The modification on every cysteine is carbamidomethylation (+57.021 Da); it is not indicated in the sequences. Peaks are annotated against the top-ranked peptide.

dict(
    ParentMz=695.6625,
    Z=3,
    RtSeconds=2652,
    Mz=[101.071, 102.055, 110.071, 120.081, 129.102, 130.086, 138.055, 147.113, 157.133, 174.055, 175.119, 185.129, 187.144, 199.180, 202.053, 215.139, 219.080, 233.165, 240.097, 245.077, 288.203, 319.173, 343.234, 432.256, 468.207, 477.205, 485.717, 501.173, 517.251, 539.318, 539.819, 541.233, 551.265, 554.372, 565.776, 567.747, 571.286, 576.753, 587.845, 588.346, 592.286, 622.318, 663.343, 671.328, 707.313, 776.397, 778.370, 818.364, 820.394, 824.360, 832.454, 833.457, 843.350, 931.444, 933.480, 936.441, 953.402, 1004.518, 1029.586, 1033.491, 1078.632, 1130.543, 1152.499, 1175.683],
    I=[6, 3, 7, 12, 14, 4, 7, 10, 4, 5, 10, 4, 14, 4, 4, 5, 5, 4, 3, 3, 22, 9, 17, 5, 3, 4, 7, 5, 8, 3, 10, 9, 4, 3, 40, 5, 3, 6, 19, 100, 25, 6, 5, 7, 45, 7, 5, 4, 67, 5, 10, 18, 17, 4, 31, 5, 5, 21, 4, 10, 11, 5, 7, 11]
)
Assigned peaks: y1 at 175.12; y3 at 319.17; y4 at 432.26; y5 at 592.29; y6 at 707.31; y7 at 820.39; y8 at 933.48; y9 at 1004.52; b2 at 219.08; b5 at 551.27; b8 at 824.36; b9 at 953.40; b9++ at 477.21; b10++ at 541.23; b11 at 1152.50; b11++ at 576.75; b11-H2O++ at 567.75; b15-H2O++ at 818.36; imm Q at 101.07; imm E at 102.06; imm F at 120.08
Match: AM(+15.99)KGFGTDEQAIIDCLGSR
Confidence: very high, 99%
Lower-ranked matches: n/a
PTMs: oxidation on M2
Precursor error: -0.5 ppm
Backbone bonds with an ion: 12 of 18
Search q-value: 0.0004
Protein match: Annexin A11 (ANXA11, P50995)
Organism: Homo sapiens
Observed mass: 2083.966 Da
Stretches of unproven order: A1-M2, K3-F5, G6-D8, G17-S18

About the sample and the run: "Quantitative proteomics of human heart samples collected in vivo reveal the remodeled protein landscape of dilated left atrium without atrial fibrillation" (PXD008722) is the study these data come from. Organism of origin: Homo sapiens. Conditions of this sample: material: right atrium biopsy; clinical group: mitral valve regurgitation; fraction: 6. Protein digestion was performed with trypsin. These are HCD spectra acquired on Q Exactive.